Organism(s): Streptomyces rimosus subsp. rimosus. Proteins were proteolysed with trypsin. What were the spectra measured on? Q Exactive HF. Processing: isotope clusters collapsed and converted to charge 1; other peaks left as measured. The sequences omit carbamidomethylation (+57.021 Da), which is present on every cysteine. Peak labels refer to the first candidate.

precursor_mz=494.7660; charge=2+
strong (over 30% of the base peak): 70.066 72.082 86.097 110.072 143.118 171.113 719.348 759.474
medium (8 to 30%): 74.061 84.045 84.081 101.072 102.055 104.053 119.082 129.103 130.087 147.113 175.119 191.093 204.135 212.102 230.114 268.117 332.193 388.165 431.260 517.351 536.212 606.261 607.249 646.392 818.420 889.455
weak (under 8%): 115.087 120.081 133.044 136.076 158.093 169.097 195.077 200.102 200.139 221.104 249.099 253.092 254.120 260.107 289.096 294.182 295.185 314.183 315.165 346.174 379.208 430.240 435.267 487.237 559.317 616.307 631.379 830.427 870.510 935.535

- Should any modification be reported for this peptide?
  Modifications to report: none.

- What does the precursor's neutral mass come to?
  Multiplying (m/z − 1.00728) by 2 gives a neutral mass of 987.517 Da.

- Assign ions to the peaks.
  72.082 -> imm. V | 84.045 -> imm. Q-NH3 | 84.081 -> imm. K-NH3 | 101.072 -> imm. Q | 129.103 -> y1-H2O | 130.087 -> y1-NH3 | 133.044 -> imm. C(cam) | 143.118 -> a2 | 147.113 -> y1 | 171.113 -> b2 | 204.135 -> y2 | 314.183 -> y3-H2O | 315.165 -> y3-NH3 | 332.193 -> y3 | 388.165 -> internal-VCQ | 431.260 -> y4 | 559.317 -> y5 | 719.348 -> y6 | 818.420 -> y7 | 889.455 -> y8

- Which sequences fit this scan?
  VAVCQVQGK, 0.99

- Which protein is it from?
  Pyridoxamine 5'-phosphate oxidase (SRIMR7_20735, A0ABY3Z4U4), residues 73 to 81.

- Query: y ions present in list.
  y1, y2, y3, y4, y5, y6, y7 and y8.